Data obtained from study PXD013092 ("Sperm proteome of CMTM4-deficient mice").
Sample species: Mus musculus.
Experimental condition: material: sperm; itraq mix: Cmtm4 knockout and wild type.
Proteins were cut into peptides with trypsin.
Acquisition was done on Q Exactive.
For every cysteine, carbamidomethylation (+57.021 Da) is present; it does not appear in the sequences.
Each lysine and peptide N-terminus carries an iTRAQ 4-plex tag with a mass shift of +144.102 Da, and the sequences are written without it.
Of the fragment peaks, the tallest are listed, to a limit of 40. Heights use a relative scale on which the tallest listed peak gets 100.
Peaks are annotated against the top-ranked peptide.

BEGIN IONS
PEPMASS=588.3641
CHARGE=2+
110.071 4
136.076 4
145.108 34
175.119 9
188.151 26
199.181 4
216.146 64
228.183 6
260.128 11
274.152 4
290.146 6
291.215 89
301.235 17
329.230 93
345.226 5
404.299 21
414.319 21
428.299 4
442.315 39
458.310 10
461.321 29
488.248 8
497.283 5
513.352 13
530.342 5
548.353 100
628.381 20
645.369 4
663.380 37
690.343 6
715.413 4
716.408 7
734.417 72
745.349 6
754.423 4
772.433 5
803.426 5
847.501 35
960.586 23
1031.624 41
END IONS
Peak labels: y1 291.215; y2 404.299; y3 461.321; y4 548.353; y5 663.380; y6 734.417; y7 847.501; y8 960.586; b1 216.146; b2 329.230; b3 442.315; b4 513.352; b5 628.381; b6 715.413; b7 772.433; y4-H2O 530.342; y5-H2O 645.369; y6-H2O 716.408; b7-H2O 754.423; a1 188.151; a2 301.235; a3 414.319; whole tag 145.108
Possible peptides:
#1 ALIADSGLK 99%
Theoretical neutral mass: 1174.7165 Da
Matched intensity: 85%
Backbone bonds with an ion: 8 of 8
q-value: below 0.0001
Protein's organism: Mus musculus